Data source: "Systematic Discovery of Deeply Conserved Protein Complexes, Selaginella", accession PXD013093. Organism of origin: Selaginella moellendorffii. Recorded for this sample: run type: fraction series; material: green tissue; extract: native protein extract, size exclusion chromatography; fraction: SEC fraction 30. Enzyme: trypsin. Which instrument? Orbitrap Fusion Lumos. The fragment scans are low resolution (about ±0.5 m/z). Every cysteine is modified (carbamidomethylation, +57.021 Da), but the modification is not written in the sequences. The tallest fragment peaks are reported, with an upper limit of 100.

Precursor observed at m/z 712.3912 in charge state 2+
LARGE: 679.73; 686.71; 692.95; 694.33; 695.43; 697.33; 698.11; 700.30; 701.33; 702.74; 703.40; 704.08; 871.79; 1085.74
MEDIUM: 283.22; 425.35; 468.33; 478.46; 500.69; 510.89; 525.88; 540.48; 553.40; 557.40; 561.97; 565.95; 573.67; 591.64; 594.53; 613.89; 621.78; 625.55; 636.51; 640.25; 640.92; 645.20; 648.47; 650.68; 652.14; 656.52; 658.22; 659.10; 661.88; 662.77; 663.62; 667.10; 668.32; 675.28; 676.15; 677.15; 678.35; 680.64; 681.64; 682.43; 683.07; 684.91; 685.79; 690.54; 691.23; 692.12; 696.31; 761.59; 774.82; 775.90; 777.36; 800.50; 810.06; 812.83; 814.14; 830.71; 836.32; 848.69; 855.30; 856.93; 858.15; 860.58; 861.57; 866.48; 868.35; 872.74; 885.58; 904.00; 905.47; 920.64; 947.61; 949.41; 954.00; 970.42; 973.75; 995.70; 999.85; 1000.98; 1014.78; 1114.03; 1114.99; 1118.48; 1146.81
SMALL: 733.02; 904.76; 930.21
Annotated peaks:
mz,ion
871.79,y8
999.85,y9
1114.03,y10
425.35,b3
553.40,b4
650.68,b5
920.64,b8
1146.81,b10
283.22,a2
872.74,y8+i
1000.98,y9+i
1114.99,y10+i
ID: YFNKPAAQIIMK (98%)
Explained intensity: 17% | Cleavages seen: 6 of 11 | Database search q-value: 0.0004 | Residues whose order the peaks leave open: Y1-F2, A6-Q8, M11-K12